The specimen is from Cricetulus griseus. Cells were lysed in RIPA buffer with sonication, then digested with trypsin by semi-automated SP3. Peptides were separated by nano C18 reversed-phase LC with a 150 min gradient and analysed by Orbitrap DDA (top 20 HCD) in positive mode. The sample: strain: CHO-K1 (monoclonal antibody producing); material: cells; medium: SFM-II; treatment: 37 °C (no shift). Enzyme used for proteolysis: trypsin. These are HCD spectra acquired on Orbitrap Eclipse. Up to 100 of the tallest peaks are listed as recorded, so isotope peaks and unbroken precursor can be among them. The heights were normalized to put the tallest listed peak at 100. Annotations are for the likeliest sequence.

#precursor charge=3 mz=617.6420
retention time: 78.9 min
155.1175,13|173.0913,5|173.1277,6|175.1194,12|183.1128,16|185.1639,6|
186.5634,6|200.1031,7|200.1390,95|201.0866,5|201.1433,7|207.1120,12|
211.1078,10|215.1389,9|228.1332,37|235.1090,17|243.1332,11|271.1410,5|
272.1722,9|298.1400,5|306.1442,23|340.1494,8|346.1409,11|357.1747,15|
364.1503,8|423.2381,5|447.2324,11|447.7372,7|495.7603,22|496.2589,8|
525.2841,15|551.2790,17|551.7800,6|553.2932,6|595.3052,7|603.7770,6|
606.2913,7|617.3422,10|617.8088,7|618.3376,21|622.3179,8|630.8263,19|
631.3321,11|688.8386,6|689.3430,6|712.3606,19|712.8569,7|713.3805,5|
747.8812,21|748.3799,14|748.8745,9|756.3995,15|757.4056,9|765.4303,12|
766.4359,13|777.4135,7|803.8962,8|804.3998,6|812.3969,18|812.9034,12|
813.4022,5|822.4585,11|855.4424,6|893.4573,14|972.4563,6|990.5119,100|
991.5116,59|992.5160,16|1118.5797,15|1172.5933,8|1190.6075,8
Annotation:
m/z 175.1194: y1
m/z 423.2381: y3
m/z 756.3995: y6
m/z 893.4573: y7
m/z 447.2324: y7^2
m/z 990.5119: y8
m/z 495.7603: y8^2
m/z 1118.5797: y9
m/z 595.3052: y10^2
m/z 630.8263: y11^2
m/z 712.3606: y12^2
m/z 747.8812: y13^2
m/z 812.3969: y14^2
m/z 228.1332: b2
m/z 357.1747: b3
m/z 551.2790: y9-NH3^2
m/z 1172.5933: y10-NH3
m/z 622.3179: y11-NH3^2
m/z 803.8962: y14-NH3^2
m/z 211.1078: b2-NH3
m/z 340.1494: b3-NH3
m/z 200.1390: a2
m/z 173.0913: internal EA-CO
m/z 200.1031: internal AQ
m/z 201.0866: internal EA
m/z 207.1120: internal AY-CO
m/z 215.1389: internal LE-CO
m/z 235.1090: internal AY
m/z 243.1332: internal LE
m/z 271.1410: internal AAQ
m/z 306.1442: internal AYA
m/z 346.1409: internal EAY-H2O
m/z 364.1503: internal EAY
m/z 201.1433: a2 13C
m/z 447.7372: y7^2 13C
m/z 496.2589: y8^2 13C
m/z 551.7800: y9-NH3^2 13C
m/z 631.3321: y11^2 13C
m/z 712.8569: y12^2 13C
m/z 748.3799: y13^2 13C
m/z 757.4056: y6 13C
m/z 804.3998: y14-NH3^2 13C
m/z 812.9034: y14^2 13C
m/z 813.4022: y14^2 13C2
m/z 991.5116: y8 13C
m/z 992.5160: y8 13C2
Sequences that fit:
1. NLEAYAAQPHSFVFTR [near certain]
Molecular formula: C85H123N23O24 | Calculated monoisotopic mass: 1849.9111 Da | Mass error: -3.8 ppm | Bonds covered: 11 of 15 | Protein: Peter pan homolog (LOC100772531, A0A8C2M7D9) | Location: 21-36 | Protein's organism: Cricetulus griseus | Precursor neutral mass: 1849.904 Da | Residues whose order the peaks leave open: N1-L2, S11-V13, F14-T15